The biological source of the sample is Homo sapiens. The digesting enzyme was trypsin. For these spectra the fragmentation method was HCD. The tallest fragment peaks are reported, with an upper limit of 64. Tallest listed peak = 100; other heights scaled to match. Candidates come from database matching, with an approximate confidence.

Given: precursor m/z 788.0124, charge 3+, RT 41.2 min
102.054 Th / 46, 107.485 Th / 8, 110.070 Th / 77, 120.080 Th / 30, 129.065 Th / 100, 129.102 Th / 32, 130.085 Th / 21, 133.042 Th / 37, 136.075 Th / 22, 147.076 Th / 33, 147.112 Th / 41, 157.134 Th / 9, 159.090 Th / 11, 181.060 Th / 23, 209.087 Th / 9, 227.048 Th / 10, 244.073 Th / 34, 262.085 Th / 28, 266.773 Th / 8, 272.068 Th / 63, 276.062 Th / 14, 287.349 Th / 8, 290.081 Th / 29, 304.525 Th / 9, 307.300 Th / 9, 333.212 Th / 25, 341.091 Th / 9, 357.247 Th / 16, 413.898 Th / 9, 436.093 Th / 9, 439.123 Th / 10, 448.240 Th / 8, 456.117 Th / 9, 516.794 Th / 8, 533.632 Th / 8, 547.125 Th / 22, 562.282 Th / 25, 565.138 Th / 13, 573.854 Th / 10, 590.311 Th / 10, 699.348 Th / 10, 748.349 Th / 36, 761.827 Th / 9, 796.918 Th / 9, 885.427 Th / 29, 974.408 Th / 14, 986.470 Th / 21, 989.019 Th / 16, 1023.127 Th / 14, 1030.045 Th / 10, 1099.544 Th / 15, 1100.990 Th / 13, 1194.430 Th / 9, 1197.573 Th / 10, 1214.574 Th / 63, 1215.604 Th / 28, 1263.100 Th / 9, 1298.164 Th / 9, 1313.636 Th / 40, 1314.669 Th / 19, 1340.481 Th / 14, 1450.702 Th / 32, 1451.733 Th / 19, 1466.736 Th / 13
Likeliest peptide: (ac)-SC(cam)C(cam)DYALHVDITHWNDSVK
Certainty: 99%
Close rivals: none found
Modified residues: acetylation on the N-terminus, carbamidomethylation on C2 and carbamidomethylation on C3 | Chemical formula: C101H148N28O34S2 | Calculated monoisotopic mass: 2361.0154 Da | Cleavages seen: 13 of 18 | Protein: Dihydropyrimidinase-related protein 3 (DPYSL3, Q14195) | Measured neutral mass: 2361.015 Da
What each peak is: 102.054 a1; 110.070 imm(H); 129.102 y1-H2O; 130.085 y1-NH3; 133.042 imm(C(cam)); 136.075 imm(Y); 147.112 y1; 159.090 imm(W); 262.085 a2; 272.068 b2-H2O; 276.062 internal-C(cam)D; 290.081 b2; 333.212 y3; 436.093 internal-C(cam)C(cam)D; 448.240 y4; 547.125 b4-H2O; 562.282 y5; 565.138 b4; 748.349 y6; 885.427 y7; 986.470 y8; 1099.544 y9; 1197.573 y10-NH3; 1214.574 y10; 1313.636 y11; 1450.702 y12